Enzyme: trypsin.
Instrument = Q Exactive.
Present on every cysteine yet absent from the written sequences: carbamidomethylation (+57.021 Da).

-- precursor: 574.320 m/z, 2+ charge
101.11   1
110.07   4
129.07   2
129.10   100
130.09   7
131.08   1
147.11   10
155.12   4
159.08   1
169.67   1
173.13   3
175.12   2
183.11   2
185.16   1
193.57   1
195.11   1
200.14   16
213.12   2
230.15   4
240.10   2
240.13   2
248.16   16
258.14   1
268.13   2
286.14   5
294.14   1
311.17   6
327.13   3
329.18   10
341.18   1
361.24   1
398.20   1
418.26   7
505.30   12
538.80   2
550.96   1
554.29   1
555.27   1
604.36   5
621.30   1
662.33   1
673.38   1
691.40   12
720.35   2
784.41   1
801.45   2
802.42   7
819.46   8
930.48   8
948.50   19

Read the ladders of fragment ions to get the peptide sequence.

A precursor at m/z 574.320 with charge 2+ means a neutral mass of 1146.625 Da.

The y series goes from the C-terminus, and its starting value is water plus a proton (19.018):
y1 147.11: +128.09 = K
y2 248.16: +101.05 = T
y3 361.24: +113.08 = L/I
y4 418.26: +57.02 = G
y5 505.30: +87.04 = S
y6 604.36: +99.06 = V
y7 691.40: +87.04 = S
y8 819.46: +128.06 = Q
y9 948.50: +129.04 = E
Step from the last y ion to MH+: 199.13 = possibly A + K

b series read N-terminus first; origin at a proton (1.007):
b2 200.14: +199.13 = possibly A + K
b3 329.18: +129.04 = E

Reading, N- to C-terminus: <199.13>EQSVSGLTK (unresolved stretches are given as masses). L = Leu or Ile.

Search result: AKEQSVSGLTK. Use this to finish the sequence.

The gap of 199.13 is AK, calculated 199.132.
Total: 1146.624 Da calculated, 1146.625 Da from the precursor.

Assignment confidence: near certain
Peak labels:
- y1-18, 129.10
- y9, 948.50
- b2, 200.14
- y2, 248.16
- y7, 691.40
- y5, 505.30
- y1, 147.11
- b3, 329.18
- y8, 819.46
- y9-18, 930.48
- y1-17, 130.09
- y4, 418.26
- y8-17, 802.42
- b3-18, 311.17
- y6, 604.36
- y2-18, 230.15
- y10^2, 538.80
- KE-18 internal, 240.13
- y8-18, 801.45
- b2-17, 183.11
- KE internal, 258.14
- y3, 361.24
- imm K, 101.11